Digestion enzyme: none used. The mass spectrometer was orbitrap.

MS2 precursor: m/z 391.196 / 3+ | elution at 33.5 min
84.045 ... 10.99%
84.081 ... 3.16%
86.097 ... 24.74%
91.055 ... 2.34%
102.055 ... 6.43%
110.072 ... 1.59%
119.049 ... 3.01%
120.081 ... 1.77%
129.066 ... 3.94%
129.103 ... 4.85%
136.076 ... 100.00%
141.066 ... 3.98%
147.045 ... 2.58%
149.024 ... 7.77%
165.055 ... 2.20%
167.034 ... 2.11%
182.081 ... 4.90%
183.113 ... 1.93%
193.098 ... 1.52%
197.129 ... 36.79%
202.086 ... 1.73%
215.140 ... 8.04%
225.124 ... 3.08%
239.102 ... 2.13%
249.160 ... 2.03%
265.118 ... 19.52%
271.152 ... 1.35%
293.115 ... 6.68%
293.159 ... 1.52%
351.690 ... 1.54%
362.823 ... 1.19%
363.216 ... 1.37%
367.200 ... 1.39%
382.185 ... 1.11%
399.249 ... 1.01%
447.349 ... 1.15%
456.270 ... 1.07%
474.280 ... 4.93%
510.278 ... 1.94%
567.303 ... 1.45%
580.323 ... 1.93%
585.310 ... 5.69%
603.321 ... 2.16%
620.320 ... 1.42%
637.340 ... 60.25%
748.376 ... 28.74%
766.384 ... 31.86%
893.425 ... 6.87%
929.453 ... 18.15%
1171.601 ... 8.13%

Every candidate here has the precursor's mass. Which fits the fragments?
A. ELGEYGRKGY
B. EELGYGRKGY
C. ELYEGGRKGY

C, that is, ELYEGGRKGY. Matched b and y fragment ions: 5 for A, 4 for B and 7 for C.

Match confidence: 0.99
Interpreted peaks:
* 182.081 = y1
* 239.102 = y2
* 367.200 = y3
* 580.323 = y5
* 637.340 = y6
* 766.384 = y7
* 929.453 = y8
* 620.320 = y6-NH3
* 748.376 = y7-H2O
* 225.124 = b2-H2O
* 102.055 = a1
* 215.140 = a2
* 265.118 = int. YE-CO
* 271.152 = int. GGR
* 293.115 = int. YE
* 399.249 = int. GGRK
* 84.045 = immonium E-H2O
* 84.081 = immonium K-NH3
* 86.097 = immonium L/I
* 136.076 = immonium Y